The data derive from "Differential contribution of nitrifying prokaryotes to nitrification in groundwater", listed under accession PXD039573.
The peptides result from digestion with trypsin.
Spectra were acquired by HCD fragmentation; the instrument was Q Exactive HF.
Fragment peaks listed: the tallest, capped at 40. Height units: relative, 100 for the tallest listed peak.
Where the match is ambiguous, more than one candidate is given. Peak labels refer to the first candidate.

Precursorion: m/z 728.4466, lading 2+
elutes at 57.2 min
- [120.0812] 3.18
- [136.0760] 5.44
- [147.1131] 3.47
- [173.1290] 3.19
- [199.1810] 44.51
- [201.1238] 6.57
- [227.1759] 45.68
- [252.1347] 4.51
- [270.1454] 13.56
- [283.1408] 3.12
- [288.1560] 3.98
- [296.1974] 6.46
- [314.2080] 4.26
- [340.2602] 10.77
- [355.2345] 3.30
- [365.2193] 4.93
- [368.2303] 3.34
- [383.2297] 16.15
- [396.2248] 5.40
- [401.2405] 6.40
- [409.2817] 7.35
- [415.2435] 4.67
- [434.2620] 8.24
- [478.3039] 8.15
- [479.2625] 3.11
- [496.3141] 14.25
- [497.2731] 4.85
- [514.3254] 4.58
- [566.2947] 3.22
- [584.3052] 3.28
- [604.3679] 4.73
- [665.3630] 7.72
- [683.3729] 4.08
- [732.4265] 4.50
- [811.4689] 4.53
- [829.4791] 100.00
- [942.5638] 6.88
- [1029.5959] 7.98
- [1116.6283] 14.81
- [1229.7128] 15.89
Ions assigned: y1 at 147.1131 | y4 at 434.2620 | y6 at 604.3679 | y8 at 732.4265 | y9 at 829.4791 | y9++ at 415.2435 | y10 at 942.5638 | y11 at 1029.5959 | y12 at 1116.6283 | y13 at 1229.7128 | b2 at 227.1759 | b3 at 340.2602 | b5 at 514.3254 | y9-H2O at 811.4689 | b4-H2O at 409.2817 | b5-H2O at 496.3141 | a2 at 199.1810 | internal-LS-CO at 173.1290 | internal-LS at 201.1238 | internal-LSS-H2O at 270.1454 | internal-PGAG at 283.1408 | internal-LSS at 288.1560 | internal-ILS-H2O at 296.1974 | internal-ILS at 314.2080 | internal-PGAGI at 396.2248 | internal-ILSS at 401.2405 | internal-PGAGIT at 497.2731
Putative peptide: IILSSIPGAGITSVK
Estimated confidence: near certain
Chemical formula: C66H118N16O20; Calculated monoisotopic mass: 1454.8708 Da; Share of listed intensity explained: 84%; Backbone bonds with an ion: 9 of 14; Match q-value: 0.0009; Residues whose order the peaks leave open: G8-A9, G10-I11, T12-V14